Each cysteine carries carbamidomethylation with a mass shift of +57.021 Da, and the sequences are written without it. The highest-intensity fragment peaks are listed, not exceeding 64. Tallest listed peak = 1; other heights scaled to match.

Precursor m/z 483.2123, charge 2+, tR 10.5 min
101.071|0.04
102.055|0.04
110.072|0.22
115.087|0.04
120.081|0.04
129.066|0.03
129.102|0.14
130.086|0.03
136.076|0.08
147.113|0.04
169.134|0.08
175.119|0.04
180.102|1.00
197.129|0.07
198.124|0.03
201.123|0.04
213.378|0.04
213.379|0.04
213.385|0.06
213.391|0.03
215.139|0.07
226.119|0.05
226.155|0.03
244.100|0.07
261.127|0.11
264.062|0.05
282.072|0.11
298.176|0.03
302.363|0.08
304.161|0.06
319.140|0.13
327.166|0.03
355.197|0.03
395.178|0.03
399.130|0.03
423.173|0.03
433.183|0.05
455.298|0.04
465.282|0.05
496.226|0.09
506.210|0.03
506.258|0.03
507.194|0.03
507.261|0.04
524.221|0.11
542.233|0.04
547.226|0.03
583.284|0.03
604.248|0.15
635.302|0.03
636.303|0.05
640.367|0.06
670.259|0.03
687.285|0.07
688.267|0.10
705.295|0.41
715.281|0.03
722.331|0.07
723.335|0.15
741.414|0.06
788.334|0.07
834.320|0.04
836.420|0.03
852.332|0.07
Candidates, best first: {"LM[Oxidation]TGNNHY": "99%"}
Molecular formula: C40H60N12O14S; Mass error: +2.9 ppm; Matched intensity: 34%; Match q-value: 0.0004; Precursor neutral mass: 964.410 Da; Specificity: one end was not made by the enzyme; Order not shown by the fragments: H7-Y8
What each peak is:
110.072,Imm-H
136.076,Imm-Y
197.129,b2-CH4SO
261.127,b2
298.176,b3-CH4SO
319.140,y2
355.197,b4-CH4SO
423.173,internal-GNNH
433.183,y3
547.226,y4
583.284,b6-CH4SO
604.248,y5
687.285,y6-H2O
688.267,y6-NH3
705.295,y6
788.334,y7-CH4SO
834.320,y7-H2O
852.332,y7

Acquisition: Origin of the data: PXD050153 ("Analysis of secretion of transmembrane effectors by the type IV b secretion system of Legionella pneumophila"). The sample originates from Legionella pneumophila. Protein digestion was performed with trypsin. Data were collected with HCD fragmentation on Q Exactive.